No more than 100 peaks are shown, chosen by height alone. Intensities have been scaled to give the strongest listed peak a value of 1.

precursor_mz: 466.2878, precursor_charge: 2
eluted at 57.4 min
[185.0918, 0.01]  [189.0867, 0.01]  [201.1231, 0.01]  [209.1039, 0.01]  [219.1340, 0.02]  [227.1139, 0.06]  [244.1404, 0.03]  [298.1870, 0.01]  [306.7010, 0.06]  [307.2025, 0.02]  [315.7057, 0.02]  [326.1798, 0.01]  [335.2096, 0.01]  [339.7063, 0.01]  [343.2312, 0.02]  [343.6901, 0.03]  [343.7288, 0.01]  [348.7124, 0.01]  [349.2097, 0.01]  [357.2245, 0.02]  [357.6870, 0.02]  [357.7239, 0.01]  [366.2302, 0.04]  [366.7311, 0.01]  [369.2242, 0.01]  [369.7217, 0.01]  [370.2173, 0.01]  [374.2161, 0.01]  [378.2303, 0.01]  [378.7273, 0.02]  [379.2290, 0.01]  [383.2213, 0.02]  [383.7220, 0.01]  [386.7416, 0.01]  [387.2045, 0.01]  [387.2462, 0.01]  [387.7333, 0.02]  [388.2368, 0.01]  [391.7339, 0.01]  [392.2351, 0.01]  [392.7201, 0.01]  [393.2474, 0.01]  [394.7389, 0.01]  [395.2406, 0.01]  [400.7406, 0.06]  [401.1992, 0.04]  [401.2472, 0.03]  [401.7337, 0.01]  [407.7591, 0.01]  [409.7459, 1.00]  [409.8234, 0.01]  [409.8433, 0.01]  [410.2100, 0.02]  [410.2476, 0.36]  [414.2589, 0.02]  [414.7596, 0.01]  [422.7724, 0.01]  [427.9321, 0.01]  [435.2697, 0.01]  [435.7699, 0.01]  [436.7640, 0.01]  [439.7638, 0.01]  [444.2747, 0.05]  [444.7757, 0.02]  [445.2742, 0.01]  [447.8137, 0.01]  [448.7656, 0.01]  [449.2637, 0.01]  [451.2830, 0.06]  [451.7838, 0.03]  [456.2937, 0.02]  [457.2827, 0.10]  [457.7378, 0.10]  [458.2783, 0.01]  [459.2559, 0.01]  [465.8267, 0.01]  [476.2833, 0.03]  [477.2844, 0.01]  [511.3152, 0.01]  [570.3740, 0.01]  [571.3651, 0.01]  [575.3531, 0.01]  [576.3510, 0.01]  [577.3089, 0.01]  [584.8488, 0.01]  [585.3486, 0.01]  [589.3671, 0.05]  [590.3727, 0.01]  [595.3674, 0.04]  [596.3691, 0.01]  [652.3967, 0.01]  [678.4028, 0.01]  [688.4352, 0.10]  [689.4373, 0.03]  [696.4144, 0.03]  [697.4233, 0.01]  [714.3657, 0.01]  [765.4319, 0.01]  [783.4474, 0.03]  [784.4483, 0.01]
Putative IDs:
- SRVLRTSL | confident
Modified residues: none | Formula: C39H74N14O12 | Intensity explained: 26% | Backbone bonds with an ion: 7 of 7 | Taxon: Homo sapiens | Observed mass: 930.561 Da | Stretches of unproven order: none
Ions assigned:
201.1231,y2-H2O
219.1340,y2
227.1139,b2-NH3
244.1404,b2
298.1870,b5-NH3(2+)
306.7010,b5(2+)
307.2025,b5(2+) 13C
326.1798,b3-NH3
348.7124,b6-NH3(2+)
357.2245,b6(2+)
357.7239,b6(2+) 13C
391.7339,b7-H2O(2+)
400.7406,b7(2+)
414.2589,y7-NH3(2+)
414.7596,y7-NH3(2+) 13C
422.7724,y7(2+)
456.2937,b4
457.2827,parent-H2O(2+)
459.2559,y4-NH3
476.2833,y4
477.2844,y4 13C
589.3671,y5
590.3727,y5 13C
595.3674,b5-NH3
596.3691,b5-NH3 13C
688.4352,y6
689.4373,y6 13C
696.4144,b6-NH3
697.4233,b6-NH3 13C
783.4474,b7-NH3
784.4483,b7-NH3 13C

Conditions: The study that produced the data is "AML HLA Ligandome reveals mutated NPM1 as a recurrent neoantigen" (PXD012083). Sampled organism(s): Homo sapiens. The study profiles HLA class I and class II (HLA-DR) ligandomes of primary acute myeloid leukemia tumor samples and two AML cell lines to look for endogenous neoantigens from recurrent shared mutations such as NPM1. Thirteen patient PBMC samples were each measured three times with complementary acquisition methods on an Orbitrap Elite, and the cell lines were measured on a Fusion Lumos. Conditions of this sample: material: peripheral blood mononuclear cells; clinical group: acute myeloid leukemia; extract: HLA-bound peptides (immunoprecipitation). The experiment did not involve protease digestion of the sample. Fragmentation was done with CID.